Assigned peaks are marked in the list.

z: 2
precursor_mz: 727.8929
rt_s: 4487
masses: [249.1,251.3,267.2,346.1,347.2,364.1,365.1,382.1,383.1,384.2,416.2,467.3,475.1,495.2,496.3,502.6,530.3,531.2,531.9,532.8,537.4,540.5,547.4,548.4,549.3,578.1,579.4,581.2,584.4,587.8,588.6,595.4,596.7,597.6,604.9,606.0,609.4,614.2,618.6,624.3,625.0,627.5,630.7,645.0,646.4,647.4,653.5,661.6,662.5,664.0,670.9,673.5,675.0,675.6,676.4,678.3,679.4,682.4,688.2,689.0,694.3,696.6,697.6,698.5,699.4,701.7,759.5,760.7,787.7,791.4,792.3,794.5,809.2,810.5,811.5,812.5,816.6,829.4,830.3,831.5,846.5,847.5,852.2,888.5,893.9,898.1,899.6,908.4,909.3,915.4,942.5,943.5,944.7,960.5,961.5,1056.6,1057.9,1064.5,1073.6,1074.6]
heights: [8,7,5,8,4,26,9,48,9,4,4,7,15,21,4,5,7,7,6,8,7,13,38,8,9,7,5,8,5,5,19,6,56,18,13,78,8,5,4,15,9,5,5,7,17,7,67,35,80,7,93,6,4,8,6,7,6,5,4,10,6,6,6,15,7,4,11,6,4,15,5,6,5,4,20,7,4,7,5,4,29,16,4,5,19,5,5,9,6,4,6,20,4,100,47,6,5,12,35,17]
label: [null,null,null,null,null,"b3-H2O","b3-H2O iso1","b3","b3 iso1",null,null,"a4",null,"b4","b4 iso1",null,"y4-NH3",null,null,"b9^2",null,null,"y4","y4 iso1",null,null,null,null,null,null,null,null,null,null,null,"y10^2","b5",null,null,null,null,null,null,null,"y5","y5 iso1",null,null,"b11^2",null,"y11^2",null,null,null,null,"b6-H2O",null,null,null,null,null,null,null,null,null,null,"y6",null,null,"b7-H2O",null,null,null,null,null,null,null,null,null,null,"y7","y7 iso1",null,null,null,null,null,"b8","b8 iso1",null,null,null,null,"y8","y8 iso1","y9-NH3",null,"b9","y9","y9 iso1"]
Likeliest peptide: DEHINSLVRKML
Reliability: 0.99
Molecular formula: C62H107N19O19S | Theoretical neutral mass: 1453.7711 Da | Precursor mass error: +0.1 ppm | Species: Schizosaccharomyces pombe | Precursor neutral mass: 1453.771 Da

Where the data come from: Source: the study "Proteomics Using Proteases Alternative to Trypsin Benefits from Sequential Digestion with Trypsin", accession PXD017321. Material from Schizosaccharomyces pombe OY26 was analysed. The sample: strain: oy26; material: whole cell lysate; extract: in-gel digest with AspN. Digestion of the proteins employed Asp-N. These are CID spectra acquired on LTQ Orbitrap Elite. The fragment scans are low resolution (about ±0.5 m/z).